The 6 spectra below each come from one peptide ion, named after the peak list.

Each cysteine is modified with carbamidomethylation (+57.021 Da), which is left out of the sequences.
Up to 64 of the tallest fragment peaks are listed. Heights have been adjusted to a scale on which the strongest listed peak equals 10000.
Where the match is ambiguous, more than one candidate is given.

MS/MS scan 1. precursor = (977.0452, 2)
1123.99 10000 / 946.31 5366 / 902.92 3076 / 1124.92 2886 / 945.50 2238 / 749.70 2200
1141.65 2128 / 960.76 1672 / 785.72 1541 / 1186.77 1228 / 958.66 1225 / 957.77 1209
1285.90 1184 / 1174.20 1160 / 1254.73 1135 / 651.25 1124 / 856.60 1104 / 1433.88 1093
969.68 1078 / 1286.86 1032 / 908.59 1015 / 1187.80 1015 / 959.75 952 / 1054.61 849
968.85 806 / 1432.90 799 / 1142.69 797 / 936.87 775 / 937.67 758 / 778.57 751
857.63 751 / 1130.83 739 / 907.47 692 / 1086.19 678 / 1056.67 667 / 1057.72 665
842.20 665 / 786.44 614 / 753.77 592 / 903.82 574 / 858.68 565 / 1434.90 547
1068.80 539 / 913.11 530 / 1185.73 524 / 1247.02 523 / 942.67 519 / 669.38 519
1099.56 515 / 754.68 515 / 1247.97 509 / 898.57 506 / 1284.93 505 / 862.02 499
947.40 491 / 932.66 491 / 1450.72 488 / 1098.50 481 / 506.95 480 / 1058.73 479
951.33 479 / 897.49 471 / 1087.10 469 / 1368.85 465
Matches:
1) ATVLHM[Oxidation]VEVTPVLASTLR | 90%
From protein: Uncharacterized protein (CHLRE_17g712300v5, A0A2K3CPR2)
Fragment ions: b6-H2O = 651.25, b6 = 669.38, y8 = 856.60, y8 13C = 857.63, b8 = 897.49, y9 = 957.77, p-NH3++ = 968.85, y10 = 1056.67, y11 = 1185.73, y12 = 1284.93

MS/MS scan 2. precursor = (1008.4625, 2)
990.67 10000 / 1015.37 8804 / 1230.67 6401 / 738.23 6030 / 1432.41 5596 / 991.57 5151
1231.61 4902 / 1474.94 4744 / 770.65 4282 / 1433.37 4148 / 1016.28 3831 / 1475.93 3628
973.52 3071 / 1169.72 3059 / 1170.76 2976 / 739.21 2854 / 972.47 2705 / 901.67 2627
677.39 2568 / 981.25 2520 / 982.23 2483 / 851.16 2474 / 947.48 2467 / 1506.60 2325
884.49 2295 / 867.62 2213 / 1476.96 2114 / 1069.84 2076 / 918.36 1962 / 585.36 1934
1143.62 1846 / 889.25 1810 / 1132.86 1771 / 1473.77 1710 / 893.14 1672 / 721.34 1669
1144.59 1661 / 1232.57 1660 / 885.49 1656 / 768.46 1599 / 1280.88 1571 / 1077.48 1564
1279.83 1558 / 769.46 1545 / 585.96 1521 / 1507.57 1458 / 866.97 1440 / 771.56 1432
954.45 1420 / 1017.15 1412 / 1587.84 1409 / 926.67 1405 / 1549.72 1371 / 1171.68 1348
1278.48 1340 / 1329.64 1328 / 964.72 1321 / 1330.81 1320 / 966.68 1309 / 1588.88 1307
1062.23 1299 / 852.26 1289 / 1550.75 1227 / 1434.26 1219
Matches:
1) DVTLNGSVSQMYQEMASR | 99%
From protein: 60S ribosomal protein L18a (CHLRE_01g047750v5, A8HN50)
Fragment ions: y6 = 721.34, b8-H2O = 768.46, y15++ = 851.16, y7 = 884.49, y7 13C = 885.49, y16++ = 901.67, y8 = 1015.37, y8 13C = 1016.28, y9 = 1143.62, y9 13C = 1144.59, y10 = 1230.67, y10 13C = 1231.61, y11 = 1329.64, y11 13C = 1330.81, y13 = 1473.77, y14 = 1587.84, y14 13C = 1588.88

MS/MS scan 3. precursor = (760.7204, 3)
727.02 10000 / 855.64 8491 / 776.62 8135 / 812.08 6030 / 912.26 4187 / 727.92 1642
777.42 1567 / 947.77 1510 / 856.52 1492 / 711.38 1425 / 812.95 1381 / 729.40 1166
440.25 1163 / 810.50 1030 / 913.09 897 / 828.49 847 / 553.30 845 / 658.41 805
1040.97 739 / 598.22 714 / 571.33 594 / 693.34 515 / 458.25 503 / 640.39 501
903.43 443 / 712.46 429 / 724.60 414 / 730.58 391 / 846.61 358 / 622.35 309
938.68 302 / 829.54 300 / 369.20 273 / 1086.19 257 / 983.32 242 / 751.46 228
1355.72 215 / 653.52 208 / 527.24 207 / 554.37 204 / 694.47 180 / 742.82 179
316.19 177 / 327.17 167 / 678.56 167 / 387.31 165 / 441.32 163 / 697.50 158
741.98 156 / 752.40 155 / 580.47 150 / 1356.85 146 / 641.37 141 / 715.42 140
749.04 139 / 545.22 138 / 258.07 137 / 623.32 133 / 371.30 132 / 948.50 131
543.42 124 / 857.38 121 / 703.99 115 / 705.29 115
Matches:
1) SIDAALSAVPPQATACCLAHVK | 90%
From protein: Uncharacterized protein (CHLRE_11g477850v5, A0A2K3D8G2)
Fragment ions: b3 = 316.19, b4-H2O = 369.20, b5-H2O = 440.25, b5-H2O 13C = 441.32, b5 = 458.25, b6-H2O = 553.30, b6-H2O 13C = 554.37, b6 = 571.33, b7-H2O = 640.39, b7-H2O 13C = 641.37, b7 = 658.41, b8-H2O = 711.38, b8-H2O 13C = 712.46, y13++ = 727.02, b8 = 729.40, b8 13C = 730.58, y14++ = 776.62, b9-H2O = 810.50, y15++ = 812.08, b9 = 828.49, b9 13C = 829.54, y16-H2O++ = 846.61, y16++ = 855.64, y17++ = 912.26, y18-H2O++ = 938.68, y18++ = 947.77, y19++ = 983.32, y12 = 1355.72, y12 13C = 1356.85

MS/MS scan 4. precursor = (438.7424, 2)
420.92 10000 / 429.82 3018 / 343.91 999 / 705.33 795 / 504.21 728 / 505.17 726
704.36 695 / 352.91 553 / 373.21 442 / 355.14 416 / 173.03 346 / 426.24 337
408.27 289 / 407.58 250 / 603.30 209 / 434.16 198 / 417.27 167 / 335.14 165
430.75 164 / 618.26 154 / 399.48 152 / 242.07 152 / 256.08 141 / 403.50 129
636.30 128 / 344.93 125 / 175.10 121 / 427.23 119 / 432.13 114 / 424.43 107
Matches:
1) ATTVSELR | 99%
From protein: Dihydrolipoamide acetyltransferase component of pyruvate dehydrogenase complex (CHLRE_03g158900v5, A0A2K3DW88)
Fragment ions: b2 = 173.03, y1 = 175.10, y6-H2O++ = 343.91, y6++ = 352.91, b4-H2O = 355.14, b4 = 373.21, p-H2O++ = 429.82, y4 = 504.21, y5 = 603.30, y6 = 704.36

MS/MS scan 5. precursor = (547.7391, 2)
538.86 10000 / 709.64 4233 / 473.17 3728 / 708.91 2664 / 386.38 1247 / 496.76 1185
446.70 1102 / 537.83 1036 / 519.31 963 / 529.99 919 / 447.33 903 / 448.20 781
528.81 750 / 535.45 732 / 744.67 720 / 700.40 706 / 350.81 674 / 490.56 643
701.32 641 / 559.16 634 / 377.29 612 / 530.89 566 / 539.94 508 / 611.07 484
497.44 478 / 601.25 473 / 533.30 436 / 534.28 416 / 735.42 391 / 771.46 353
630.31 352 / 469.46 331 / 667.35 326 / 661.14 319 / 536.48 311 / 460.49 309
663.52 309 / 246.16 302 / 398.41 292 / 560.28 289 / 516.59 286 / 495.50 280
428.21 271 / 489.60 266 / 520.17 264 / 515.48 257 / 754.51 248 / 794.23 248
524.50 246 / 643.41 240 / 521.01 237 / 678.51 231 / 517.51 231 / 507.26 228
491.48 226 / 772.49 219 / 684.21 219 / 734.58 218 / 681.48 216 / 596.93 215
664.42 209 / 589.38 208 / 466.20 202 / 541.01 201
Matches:
1) QSDNMAAMAR | 90%
From protein: Eukaryotic translation initiation factor 3 subunit L (CHLRE_17g697450v5, A0A2K3CNQ0)
Fragment ions: y2 = 246.16, y3 = 377.29, b4-NH3 = 428.21, y5 = 519.31, y5 13C = 520.17, p-H2O++ = 538.86, b6-NH3 = 630.31, b7-H2O = 700.40

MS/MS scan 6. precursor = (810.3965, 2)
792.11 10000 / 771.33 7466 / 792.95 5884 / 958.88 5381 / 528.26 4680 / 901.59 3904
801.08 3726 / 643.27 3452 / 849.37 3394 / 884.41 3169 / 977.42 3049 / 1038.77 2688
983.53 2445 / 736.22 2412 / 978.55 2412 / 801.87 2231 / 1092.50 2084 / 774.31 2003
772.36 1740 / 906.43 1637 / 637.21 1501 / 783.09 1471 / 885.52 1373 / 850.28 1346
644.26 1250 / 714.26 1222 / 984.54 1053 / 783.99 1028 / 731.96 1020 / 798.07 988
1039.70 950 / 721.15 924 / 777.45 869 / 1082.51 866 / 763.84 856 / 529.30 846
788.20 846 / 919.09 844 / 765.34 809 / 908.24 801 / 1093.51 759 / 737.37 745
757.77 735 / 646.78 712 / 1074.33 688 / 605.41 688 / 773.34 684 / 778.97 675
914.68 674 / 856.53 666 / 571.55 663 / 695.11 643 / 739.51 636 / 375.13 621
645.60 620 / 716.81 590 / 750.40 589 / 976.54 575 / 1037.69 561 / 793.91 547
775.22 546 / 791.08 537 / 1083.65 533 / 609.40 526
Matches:
1) CDVYVVLGADPQQR | 99%
Fragment ions: b3 = 375.13, y4 = 528.26, y4 13C = 529.30, b5 = 637.21, y5 = 643.27, y5 13C = 644.26, y6 = 714.26, b6 = 736.22, b6 13C = 737.37, y7 = 771.33, y7 13C = 772.36, p-H2O++ = 801.08, b7 = 849.37, b7 13C = 850.28, y8 = 884.41, y8 13C = 885.52, b8 = 906.43, b9 = 977.42, b9 13C = 978.55, y9 = 983.53, y9 13C = 984.54, y10 = 1082.51, y10 13C = 1083.65, b10 = 1092.50, b10 13C = 1093.51

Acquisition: The specimen is from Chlamydomonas reinhardtii. Native lysis (liquid N2 grinding, freeze-thaw, NP40 buffer, sonication) or CelLytic PN nuclear extraction; SEC (BioSep-SEC-s4000) or mixed-bed ion exchange (PolyWAX-PolyWAX-PolyCAT); trypsin digestion (SP3 or in solution); C18 desalting; 75 min topspeed CID LC-MS/MS on Orbitrap Fusion or Fusion Lumos. Protease used: trypsin. Fragment tolerance: 0.5 m/z.